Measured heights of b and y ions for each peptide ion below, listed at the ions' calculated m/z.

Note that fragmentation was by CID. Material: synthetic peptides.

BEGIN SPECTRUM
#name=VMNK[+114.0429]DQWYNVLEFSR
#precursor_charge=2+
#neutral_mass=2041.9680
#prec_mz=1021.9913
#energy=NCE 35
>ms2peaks
[345.159,20] <b3>
[409.219,480] <y3>
[538.262,649] <y4>
[587.297,130] <b4>
[651.346,999] <y5>
[702.324,220] <b5>
[750.414,320] <y6>
[830.383,200] <b6>
[849.915,290] <y12^2>
[864.457,949] <y7>
[891.419,10] <b13^2>
[906.937,300] <y13^2>
[972.457,120] <y14^2>
[1027.521,639] <y8>
[1179.525,330] <b8>
[1213.600,709] <y9>
[1293.568,100] <b9>
[1341.659,500] <y10>
[1392.636,350] <b10>
[1456.686,480] <y11>
[1505.721,240] <b11>
[1634.763,190] <b12>
[1698.823,30] <y12>
[1781.832,90] <b13>
[1812.866,20] <y13>
[1868.864,40] <b14>
END SPECTRUM

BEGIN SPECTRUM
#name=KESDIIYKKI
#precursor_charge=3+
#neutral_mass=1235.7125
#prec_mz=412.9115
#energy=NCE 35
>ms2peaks
[132.102,20] <y1>
[258.145,20] <b2>
[260.197,110] <y2>
[276.181,130] <y4^2>
[332.723,180] <y5^2>
[343.690,10] <b6^2>
[388.292,100] <y3>
[389.265,999] <y6^2>
[425.221,20] <b7^2>
[460.204,350] <b4>
[489.269,20] <b8^2>
[490.295,240] <y8^2>
[551.355,619] <y4>
[553.316,769] <b9^2>
[554.816,799] <y9^2>
[573.288,310] <b5>
[664.439,130] <y5>
[686.372,50] <b6>
[849.435,20] <b7>
[977.530,30] <b8>
END SPECTRUM

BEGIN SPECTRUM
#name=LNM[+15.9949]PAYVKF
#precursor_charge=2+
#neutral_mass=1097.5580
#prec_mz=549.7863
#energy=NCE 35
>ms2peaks
[166.086,40] <y1>
[228.134,270] <b2>
[278.660,50] <y4^2>
[294.181,509] <y2>
[314.179,70] <y5^2>
[362.705,60] <y6^2>
[375.170,390] <b3>
[393.250,190] <y3>
[436.223,180] <y7^2>
[467.247,270] <b8^2>
[472.222,260] <b4>
[493.244,450] <y8^2>
[543.260,330] <b5>
[556.313,60] <y4>
[627.350,50] <y5>
[706.323,250] <b6>
[724.403,999] <y6>
[805.391,609] <b7>
[871.438,529] <y7>
[933.486,130] <b8>
[985.481,30] <y8>
END SPECTRUM

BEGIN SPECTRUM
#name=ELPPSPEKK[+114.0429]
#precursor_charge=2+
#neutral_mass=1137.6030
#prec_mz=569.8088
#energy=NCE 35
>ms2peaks
[243.134,10] <b2>
[261.156,20] <y1>
[439.735,20] <b8^2>
[448.745,999] <y7^2>
[505.287,10] <y8^2>
[615.346,30] <y4>
[799.431,30] <y6>
[878.462,20] <b8>
[896.484,20] <y7>
END SPECTRUM

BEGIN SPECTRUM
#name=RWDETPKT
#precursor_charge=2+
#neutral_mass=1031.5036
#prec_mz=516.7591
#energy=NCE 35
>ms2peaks
[248.160,30] <y2>
[343.188,20] <b2>
[345.213,150] <y3>
[393.182,20] <b6^2>
[446.261,80] <y4>
[457.230,140] <b7^2>
[458.215,280] <b3>
[575.304,100] <y5>
[587.257,200] <b4>
[688.305,999] <b5>
[785.358,20] <b6>
[913.453,90] <b7>
END SPECTRUM

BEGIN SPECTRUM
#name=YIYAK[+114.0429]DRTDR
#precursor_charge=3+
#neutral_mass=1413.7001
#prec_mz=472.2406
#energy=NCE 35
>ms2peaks
[277.155,110] <b2>
[331.664,10] <y5^2>
[434.714,10] <b6^2>
[440.218,20] <b3>
[452.733,50] <y6^2>
[488.252,100] <y7^2>
[569.784,999] <y8^2>
[626.326,50] <y9^2>
END SPECTRUM

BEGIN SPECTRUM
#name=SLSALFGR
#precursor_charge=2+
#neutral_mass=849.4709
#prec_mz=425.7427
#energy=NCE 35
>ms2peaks
[175.119,10] <y1>
[201.123,340] <b2>
[232.140,110] <y2>
[288.155,60] <b3>
[325.685,60] <y6^2>
[359.193,60] <b4>
[379.209,310] <y3>
[472.277,150] <b5>
[492.293,240] <y4>
[563.330,120] <y5>
[619.345,60] <b6>
[650.362,999] <y6>
END SPECTRUM

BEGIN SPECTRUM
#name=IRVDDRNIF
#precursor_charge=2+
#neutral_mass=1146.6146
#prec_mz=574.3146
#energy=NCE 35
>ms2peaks
[166.086,10] <y1>
[242.648,40] <b4^2>
[270.192,80] <b2>
[300.161,20] <b5^2>
[369.261,60] <b3>
[378.212,200] <b6^2>
[393.213,20] <y3>
[435.233,539] <b7^2>
[439.722,30] <y7^2>
[484.288,999] <b4>
[491.775,290] <b8^2>
[517.773,200] <y8^2>
[549.314,689] <y4>
[599.315,619] <b5>
[664.341,929] <y5>
[755.416,50] <b6>
[779.368,180] <y6>
[869.459,10] <b7>
[878.437,250] <y7>
[982.543,20] <b8>
END SPECTRUM

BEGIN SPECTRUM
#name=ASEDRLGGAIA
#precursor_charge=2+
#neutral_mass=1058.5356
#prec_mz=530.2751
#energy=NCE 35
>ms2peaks
[203.139,40] <y2>
[388.219,20] <y5>
[429.209,140] <b9^2>
[451.241,60] <y9^2>
[485.751,999] <b10^2>
[494.757,10] <y10^2>
[501.303,40] <y6>
[559.247,30] <b5>
[672.331,90] <b6>
[729.353,40] <b7>
[772.431,30] <y8>
[786.374,20] <b8>
[857.411,380] <b9>
[901.474,20] <y9>
END SPECTRUM

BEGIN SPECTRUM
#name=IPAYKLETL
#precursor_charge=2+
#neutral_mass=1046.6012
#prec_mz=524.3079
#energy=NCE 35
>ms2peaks
[211.144,40] <b2>
[233.150,30] <y2>
[282.181,10] <b3>
[445.245,10] <b4>
[458.761,80] <b8^2>
[467.766,999] <y8^2>
[603.371,30] <y5>
[766.435,70] <y6>
[815.466,40] <b7>
[837.472,180] <y7>
[916.514,20] <b8>
[934.524,100] <y8>
END SPECTRUM

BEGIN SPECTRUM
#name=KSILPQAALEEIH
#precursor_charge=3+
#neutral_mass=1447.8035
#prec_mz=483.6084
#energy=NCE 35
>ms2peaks
[156.077,40] <y1>
[264.127,20] <y4^2>
[269.161,60] <y2>
[270.181,30] <b5^2>
[320.669,330] <y5^2>
[329.218,40] <b3>
[334.211,190] <b6^2>
[356.187,290] <y6^2>
[369.729,789] <b7^2>
[391.706,210] <y7^2>
[398.203,170] <y3>
[405.248,639] <b8^2>
[442.302,430] <b4>
[455.735,20] <y8^2>
[461.790,410] <b9^2>
[504.261,210] <y9^2>
[526.311,130] <b10^2>
[527.246,999] <y4>
[539.355,50] <b5>
[560.803,30] <y10^2>
[590.832,60] <b11^2>
[640.330,869] <y5>
[647.374,60] <b12^2>
[660.862,20] <y12^2>
[667.414,260] <b6>
[711.367,300] <y6>
[738.451,330] <b7>
[782.404,220] <y7>
[809.488,260] <b8>
[922.572,20] <b9>
END SPECTRUM